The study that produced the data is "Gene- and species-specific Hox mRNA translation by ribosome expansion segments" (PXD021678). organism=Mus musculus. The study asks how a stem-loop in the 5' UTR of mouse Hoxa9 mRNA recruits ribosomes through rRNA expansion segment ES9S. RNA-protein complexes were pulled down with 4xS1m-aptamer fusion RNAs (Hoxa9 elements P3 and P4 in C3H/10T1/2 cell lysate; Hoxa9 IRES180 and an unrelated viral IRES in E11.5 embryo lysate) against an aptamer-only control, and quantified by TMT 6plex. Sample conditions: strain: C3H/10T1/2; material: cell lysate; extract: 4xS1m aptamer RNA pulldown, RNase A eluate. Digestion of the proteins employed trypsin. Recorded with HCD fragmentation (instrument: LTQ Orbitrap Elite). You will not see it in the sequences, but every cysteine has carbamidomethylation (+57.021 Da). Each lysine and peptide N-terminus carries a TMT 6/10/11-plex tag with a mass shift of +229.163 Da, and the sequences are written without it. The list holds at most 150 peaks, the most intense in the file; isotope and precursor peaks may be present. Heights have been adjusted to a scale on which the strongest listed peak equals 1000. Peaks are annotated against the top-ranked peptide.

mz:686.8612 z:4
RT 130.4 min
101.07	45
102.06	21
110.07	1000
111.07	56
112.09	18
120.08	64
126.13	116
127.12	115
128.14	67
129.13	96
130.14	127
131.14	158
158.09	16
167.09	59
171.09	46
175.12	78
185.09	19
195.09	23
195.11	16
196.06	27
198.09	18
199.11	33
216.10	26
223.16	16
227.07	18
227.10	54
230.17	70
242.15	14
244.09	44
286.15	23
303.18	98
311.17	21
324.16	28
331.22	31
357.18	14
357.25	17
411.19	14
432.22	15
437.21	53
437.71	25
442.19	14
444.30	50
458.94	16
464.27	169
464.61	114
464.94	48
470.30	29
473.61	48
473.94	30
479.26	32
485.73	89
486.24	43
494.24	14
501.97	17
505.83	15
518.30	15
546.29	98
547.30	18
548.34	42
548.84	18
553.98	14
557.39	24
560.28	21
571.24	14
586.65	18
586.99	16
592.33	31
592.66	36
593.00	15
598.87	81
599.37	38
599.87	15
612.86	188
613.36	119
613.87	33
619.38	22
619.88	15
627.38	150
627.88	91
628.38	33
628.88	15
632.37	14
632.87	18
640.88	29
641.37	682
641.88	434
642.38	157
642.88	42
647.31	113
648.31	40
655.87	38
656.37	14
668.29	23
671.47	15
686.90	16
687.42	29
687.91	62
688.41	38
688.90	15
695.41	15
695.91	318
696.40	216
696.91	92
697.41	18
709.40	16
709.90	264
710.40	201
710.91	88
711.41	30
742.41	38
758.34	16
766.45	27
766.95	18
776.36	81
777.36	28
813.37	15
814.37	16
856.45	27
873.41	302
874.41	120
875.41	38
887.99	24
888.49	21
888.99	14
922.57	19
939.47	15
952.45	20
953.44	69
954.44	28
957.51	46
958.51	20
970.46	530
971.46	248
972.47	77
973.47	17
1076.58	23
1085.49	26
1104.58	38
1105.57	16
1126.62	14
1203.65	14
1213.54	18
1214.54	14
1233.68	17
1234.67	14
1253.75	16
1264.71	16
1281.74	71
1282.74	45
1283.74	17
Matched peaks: 175.12 y1 +R, 303.18 y2 +Q, 432.22 y3 +E, 560.28 y4 +Q, 647.31 y5 +S, 324.16 y5^2, 776.36 y6 +E, 873.41 y7 +P, 437.21 y7^2, 970.46 y8 +P, 485.73 y8^2, 1085.49 y9 +D, 1213.54 y10 +Q, 331.22 b1 +T, 444.30 b2 +I, 557.39 b3 +L, 357.25 b4^2 +R, 470.30 b6^2 +PE, 548.34 b8^2 +VG, 612.86 b9^2 +E, 1281.74 b10 +G, 641.37 b10^2, 709.90 b11^2 +H, 473.61 b11^3, 766.45 b12^2 +I, 553.98 b13^3 +Q, 887.99 b14^2 +D, 592.33 b14^3, 158.09 y1-NH3, 286.15 y2-NH3, 758.34 y6-H2O, 952.45 y8-H2O, 953.44 y8-NH3, 922.57 b6-NH3, 1264.71 b10-NH3, 632.37 b10-H2O^2, 1253.75 a10, 167.09 int(GH-CO), 195.09 int(GH), 195.11 int(PP), 198.09 int(SQ-H2O), 199.11 int(PE-CO), 216.10 int(SQ), 227.10 int(PE), 242.15 int(IQ), 244.09 int(QD), 357.18 int(IQD), 411.19 int(PPES), 442.19 int(PESQ), 494.24 int(HIQD), 571.24 int(PESQE), 668.29 int(PPESQE), 101.07 imm(Q), 102.06 imm(E), 110.07 imm(H), 112.09 imm(R-NH3), 230.17 intact tag, 126.13 reporter ion, 127.12 reporter ion, 128.14 reporter ion, 129.13 reporter ion, 130.14 reporter ion, 131.14 reporter ion, 111.07 imm(H) iso1, 437.71 y7^2 iso1, 473.94 b11^3 iso1, 486.24 y8^2 iso1, 548.84 b8^2 iso1, 592.66 b14^3 iso1, 593.00 b14^3 iso2, 613.36 b9^2 iso1, 613.87 b9^2 iso2, 632.87 b10-H2O^2 iso1, 641.88 b10^2 iso1, 642.38 b10^2 iso2, 642.88 b10^2 iso3, 648.31 y5 iso1, 710.40 b11^2 iso1, 710.91 b11^2 iso2, 711.41 b11^2 iso3, 766.95 b12^2 iso1, 777.36 y6 iso1, 874.41 y7 iso1, 875.41 y7 iso2, 888.49 b14^2 iso1, 888.99 b14^2 iso2, 954.44 y8-NH3 iso1, 971.46 y8 iso1, 972.47 y8 iso2, 973.47 y8 iso3, 1214.54 y10 iso1, 1282.74 b10 iso1, 1283.74 b10 iso2
Sequences that fit:
1. TILRPEVGEGHIQDPPESQEQR (very high, 99%)
Formula: C114[13C]4H191N34[15N]O40 | Monoisotopic mass: 2743.4092 Da | Bond coverage: 19 of 21 | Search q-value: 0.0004 | From protein: Gem-associated protein 7 (Gemin7, Q9CWY4) | Residues: 34-55 | Protein's organism: Mus musculus | Stretches of unproven order: P5-E6, V7-G8